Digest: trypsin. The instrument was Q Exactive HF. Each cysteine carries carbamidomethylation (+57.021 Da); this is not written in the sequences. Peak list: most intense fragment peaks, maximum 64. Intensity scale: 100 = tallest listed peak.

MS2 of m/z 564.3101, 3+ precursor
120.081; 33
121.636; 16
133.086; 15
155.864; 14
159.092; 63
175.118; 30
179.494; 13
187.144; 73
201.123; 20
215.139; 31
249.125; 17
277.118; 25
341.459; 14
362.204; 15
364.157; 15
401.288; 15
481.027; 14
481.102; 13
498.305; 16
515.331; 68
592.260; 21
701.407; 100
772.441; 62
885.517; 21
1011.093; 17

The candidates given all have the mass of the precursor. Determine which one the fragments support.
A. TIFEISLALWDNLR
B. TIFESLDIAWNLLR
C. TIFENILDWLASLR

Candidate B.

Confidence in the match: high
Fragment matches: 120.081 = immonium F | 159.092 = immonium W | 175.118 = y1 | 187.144 = a2 | 201.123 = int(SL) | 215.139 = b2 | 249.125 = int(FE-CO) | 277.118 = int(FE) | 362.204 = b3 | 401.288 = y3 | 498.305 = y4-NH3 | 515.331 = y4 | 701.407 = y5 | 772.441 = y6 | 885.517 = y7